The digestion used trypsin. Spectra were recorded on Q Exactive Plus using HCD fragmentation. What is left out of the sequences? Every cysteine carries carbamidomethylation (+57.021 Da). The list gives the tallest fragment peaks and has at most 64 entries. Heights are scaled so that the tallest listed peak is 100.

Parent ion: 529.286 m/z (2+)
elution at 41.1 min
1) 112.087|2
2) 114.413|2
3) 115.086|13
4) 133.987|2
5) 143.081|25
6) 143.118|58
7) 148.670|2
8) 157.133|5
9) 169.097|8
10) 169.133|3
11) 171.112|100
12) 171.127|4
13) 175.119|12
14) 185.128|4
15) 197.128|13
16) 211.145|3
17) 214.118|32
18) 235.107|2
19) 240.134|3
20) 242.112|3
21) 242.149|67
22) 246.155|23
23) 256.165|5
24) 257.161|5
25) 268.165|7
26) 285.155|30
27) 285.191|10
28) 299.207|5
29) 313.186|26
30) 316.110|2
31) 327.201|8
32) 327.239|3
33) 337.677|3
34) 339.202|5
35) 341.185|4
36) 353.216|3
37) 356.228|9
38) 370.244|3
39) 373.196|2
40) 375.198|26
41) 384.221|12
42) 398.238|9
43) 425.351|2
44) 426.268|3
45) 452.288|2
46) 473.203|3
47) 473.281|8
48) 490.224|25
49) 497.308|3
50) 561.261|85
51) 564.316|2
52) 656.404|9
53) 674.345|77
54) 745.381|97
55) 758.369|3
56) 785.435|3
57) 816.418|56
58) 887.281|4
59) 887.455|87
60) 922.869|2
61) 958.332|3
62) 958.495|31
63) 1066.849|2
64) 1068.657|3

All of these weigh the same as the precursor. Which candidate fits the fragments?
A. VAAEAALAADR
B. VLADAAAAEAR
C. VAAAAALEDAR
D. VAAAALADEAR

(D)

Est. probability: 0.99
Annotated peaks:
- 112.087: Imm-R-NH3
- 115.086: internal-AA-CO
- 143.081: internal-AA
- 143.118: a2
- 157.133: internal-AL-CO
- 171.112: b2
- 175.119: y1
- 185.128: internal-AL
- 214.118: internal-AAA
- 242.149: b3
- 246.155: y2
- 256.165: internal-AAL
- 285.155: internal-AAAA
- 285.191: a4
- 313.186: b4
- 316.110: internal-ADE
- 327.201: internal-AAAL
- 337.677: y6++
- 356.228: a5
- 373.196: y7++
- 375.198: y3
- 384.221: b5
- 490.224: y4
- 497.308: b6
- 561.261: y5
- 674.345: y6
- 745.381: y7
- 816.418: y8
- 887.455: y9
- 958.495: y10